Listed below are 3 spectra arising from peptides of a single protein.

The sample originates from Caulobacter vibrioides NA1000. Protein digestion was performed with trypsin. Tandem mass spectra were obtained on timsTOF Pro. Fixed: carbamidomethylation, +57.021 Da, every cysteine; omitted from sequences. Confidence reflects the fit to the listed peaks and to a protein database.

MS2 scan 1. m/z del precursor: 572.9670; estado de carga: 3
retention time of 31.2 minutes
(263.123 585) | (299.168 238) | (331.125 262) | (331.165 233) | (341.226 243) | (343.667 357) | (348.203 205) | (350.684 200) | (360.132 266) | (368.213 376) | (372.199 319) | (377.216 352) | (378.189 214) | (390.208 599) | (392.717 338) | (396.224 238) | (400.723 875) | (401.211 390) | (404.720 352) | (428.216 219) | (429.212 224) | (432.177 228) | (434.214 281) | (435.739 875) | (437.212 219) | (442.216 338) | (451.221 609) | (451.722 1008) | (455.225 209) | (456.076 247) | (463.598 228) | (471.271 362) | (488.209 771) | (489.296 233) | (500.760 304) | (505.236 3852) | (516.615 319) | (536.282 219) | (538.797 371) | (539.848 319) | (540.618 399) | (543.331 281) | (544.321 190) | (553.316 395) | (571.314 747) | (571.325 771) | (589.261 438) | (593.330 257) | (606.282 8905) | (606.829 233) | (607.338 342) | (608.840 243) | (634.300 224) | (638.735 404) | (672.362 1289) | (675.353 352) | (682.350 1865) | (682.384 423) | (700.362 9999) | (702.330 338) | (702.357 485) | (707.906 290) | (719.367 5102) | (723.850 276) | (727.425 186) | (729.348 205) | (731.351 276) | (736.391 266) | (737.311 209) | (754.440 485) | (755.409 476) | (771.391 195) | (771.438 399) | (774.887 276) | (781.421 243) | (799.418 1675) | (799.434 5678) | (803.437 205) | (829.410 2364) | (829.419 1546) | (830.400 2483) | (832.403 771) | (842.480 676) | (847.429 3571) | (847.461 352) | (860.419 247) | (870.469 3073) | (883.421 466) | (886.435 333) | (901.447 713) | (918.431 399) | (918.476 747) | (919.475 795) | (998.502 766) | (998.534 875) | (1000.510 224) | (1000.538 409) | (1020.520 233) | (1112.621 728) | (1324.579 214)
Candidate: RALETEVAQLTDQSR (99%)
Identified fragments:
700.362	b6
606.282	y5
799.434	b7
719.367	y6
505.236	y4
847.429	y7
870.469	b8
830.400	y7-NH3
682.350	b6-H2O
829.419	y7-H2O
672.362	a6
435.739	b8²⁺
998.534	b9
919.475	y8 iso1
488.209	y4-NH3
571.325	b5
918.476	y8
901.447	y8-NH3
451.221	y8-NH3²⁺
390.208	y3
589.261	y5-NH3
771.438	a7
553.316	b5-H2O
702.330	y6-NH3
372.199	y3-H2O
500.760	y9-NH3²⁺
331.125	internal DQS
341.226	b3
781.421	b7-H2O
606.829	b11²⁺
1000.510	y9-NH3
428.216	internal EVAQ
350.684	b6²⁺

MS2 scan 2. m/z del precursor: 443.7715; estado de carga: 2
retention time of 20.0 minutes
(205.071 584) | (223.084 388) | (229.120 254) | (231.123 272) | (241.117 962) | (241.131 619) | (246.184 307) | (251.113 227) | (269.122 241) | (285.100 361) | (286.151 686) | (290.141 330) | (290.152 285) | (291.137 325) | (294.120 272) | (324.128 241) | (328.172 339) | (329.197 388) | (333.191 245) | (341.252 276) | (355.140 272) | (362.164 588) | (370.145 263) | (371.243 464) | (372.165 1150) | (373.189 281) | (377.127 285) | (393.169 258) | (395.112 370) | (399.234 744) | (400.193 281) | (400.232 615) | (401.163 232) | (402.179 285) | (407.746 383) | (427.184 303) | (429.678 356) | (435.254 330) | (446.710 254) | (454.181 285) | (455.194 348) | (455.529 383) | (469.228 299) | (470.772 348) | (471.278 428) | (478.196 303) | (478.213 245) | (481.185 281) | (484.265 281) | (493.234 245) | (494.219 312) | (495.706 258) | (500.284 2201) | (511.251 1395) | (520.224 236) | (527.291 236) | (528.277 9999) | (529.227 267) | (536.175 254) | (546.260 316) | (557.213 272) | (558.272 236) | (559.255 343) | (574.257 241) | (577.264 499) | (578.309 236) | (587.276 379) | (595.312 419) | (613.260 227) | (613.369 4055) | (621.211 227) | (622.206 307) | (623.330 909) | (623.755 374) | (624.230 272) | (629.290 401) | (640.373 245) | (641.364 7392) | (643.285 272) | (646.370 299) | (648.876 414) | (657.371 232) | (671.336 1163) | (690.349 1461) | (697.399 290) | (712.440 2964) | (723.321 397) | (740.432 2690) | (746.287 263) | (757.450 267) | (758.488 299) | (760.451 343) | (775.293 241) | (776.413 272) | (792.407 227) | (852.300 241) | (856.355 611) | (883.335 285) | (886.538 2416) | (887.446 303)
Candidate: REIEIVK (85%); or none of these (15%)
Identified fragments:
528.277	b4
641.364	b5
613.369	a5
712.440	a6
740.432	b6
886.538	parent
500.284	a4
511.251	b4-NH3
399.234	b3
286.151	b2
371.243	a3
471.278	y4-NH3
435.254	parent-NH3²⁺
246.184	y2
341.252	y3-H2O
269.122	b2-NH3

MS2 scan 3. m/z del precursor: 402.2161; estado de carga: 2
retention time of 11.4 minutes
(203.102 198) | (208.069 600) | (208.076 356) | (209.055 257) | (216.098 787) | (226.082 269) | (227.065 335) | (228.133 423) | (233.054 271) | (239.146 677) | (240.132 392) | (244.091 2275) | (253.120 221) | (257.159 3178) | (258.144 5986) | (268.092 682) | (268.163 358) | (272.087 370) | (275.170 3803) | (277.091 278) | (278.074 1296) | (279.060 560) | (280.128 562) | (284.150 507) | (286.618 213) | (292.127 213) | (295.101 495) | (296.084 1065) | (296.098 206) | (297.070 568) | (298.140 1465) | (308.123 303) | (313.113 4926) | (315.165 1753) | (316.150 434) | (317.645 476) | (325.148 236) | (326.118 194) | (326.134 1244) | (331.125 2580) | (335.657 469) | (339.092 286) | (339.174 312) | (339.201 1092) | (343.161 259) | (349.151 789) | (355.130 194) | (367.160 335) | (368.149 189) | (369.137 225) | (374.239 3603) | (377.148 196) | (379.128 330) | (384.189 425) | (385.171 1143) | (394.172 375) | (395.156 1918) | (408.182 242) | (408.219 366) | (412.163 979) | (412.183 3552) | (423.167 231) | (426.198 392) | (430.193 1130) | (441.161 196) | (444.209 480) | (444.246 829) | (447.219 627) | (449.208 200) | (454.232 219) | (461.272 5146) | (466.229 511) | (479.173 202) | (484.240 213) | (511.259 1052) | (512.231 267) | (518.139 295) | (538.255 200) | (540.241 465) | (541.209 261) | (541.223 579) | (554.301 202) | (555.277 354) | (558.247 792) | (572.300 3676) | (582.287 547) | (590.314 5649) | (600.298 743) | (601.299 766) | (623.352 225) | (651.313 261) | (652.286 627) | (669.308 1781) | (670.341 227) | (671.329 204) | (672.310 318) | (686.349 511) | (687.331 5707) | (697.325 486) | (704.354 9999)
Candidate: VNESVQK (99%)
Identified fragments:
704.354	y6
258.144	y2-NH3
687.331	y6-NH3
590.314	y5
461.272	y4
313.113	internal NES-H2O
275.170	y2
572.300	y5-H2O
374.239	y3
412.183	b4-H2O
257.159	y2-H2O
331.125	internal NES
244.091	internal NE
315.165	a3
298.140	internal ESV-H2O
326.134	b3-NH3
430.193	b4
444.246	y4-NH3
216.098	internal NE-CO
686.349	y6-H2O
444.209	internal ESVQ
316.150	internal ESV
228.133	internal VQ
226.082	internal NE-H2O
512.231	b5-NH3
343.161	b3
325.148	b3-H2O

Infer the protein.
PspA/IM30 family regulatory protein (CCNA_02447, A0A0H3CC43).

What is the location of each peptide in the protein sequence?
RALETEVAQLTDQSR (57-71), REIEIVK (136-142), VNESVQK (143-149).

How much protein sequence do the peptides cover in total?
Coverage = 29/252 residues = 12%.